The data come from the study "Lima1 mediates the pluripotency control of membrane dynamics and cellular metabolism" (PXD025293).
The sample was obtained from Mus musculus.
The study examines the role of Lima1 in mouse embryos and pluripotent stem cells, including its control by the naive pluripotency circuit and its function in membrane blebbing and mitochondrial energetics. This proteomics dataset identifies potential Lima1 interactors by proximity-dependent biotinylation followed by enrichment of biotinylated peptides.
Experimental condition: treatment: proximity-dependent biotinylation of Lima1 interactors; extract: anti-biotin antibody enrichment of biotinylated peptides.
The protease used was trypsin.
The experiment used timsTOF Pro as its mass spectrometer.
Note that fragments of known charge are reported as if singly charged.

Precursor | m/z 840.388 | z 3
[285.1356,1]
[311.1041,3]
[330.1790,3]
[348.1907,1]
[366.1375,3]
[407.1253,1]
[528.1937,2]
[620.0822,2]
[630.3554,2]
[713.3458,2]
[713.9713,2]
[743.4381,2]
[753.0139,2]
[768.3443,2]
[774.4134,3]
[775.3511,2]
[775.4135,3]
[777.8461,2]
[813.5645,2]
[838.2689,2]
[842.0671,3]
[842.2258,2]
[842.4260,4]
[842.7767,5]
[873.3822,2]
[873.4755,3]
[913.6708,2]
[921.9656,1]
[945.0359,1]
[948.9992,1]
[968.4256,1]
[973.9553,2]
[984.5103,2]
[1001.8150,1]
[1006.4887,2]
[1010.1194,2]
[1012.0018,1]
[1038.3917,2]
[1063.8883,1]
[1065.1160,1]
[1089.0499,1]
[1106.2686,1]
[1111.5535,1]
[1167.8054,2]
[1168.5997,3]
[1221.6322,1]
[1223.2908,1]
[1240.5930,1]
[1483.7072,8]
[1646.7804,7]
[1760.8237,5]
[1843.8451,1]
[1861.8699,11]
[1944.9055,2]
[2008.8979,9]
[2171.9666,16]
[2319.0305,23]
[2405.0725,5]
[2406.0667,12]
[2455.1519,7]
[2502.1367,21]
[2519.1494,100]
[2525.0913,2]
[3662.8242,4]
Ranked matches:
1. ISFYM(+15.99)TNYGEEGTHVGSAAALER [secure]
Formula: C109H163N29O38S
Matched intensity: 65%
Backbone bonds with an ion: 12 of 22
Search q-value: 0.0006
Protein match: 2-oxoisovalerate dehydrogenase subunit alpha, mitochondrial (Bckdha, P50136)
Location: 125-147
Organism: Mus musculus
Neutral mass: 2518.142 Da
Residues the ladder does not order: G9-E11, G12-H14, G16-S17, A18-R23
Matched peaks:
y6	630.3554
y8	774.4134
y9	873.4755
y12	1168.5997
y15	1483.7072
y16	1646.7804
y17	1760.8237
y18	1861.8699
y19	2008.8979
y20	2171.9666
y21	2319.0305
y22	2406.0667
b3	348.1907
b7	873.3822
y18-H2O	1843.8451
y19-CH4SO	1944.9055
b3-H2O	330.1790
p	2519.1494